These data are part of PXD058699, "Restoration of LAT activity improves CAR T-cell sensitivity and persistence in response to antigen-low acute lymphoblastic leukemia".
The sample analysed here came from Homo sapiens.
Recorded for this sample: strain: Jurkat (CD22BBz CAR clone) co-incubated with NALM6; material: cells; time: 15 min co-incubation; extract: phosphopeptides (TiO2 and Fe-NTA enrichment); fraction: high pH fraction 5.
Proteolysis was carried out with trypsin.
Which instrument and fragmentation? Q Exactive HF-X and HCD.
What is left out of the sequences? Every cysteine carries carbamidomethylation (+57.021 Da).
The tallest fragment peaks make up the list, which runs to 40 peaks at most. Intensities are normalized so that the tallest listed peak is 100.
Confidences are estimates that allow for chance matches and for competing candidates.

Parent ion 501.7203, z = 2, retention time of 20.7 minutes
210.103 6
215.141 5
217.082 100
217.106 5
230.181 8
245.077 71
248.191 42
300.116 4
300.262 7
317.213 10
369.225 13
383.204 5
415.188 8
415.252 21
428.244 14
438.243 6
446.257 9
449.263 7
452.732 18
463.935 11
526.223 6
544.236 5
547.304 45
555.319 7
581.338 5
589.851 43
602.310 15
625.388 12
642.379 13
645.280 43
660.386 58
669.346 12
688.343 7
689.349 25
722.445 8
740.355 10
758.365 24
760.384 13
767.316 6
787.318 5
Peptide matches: {"DELTES(+79.97)PK(+4.03)": "99%"}
Monoisotopic mass: 1001.4256 Da
Error: +0.4 ppm
Intensity explained: 63%
Cleavages seen: 5 of 7
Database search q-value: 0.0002
Order not shown by the fragments: D1-E2, P7-K8
Fragment ions: internal LT = 215.14, a2 = 217.08, y2-18 = 230.18, b2 = 245.08, y2 = 248.19, y3-98 = 317.21, y3 = 415.19, y4-98 = 446.26, precursor-98^2 = 452.73, y4-18 = 526.22, y4 = 544.24, y5-98 = 547.30, y5 = 645.28, y6-98 = 660.39, y6-18 = 740.36, y6 = 758.37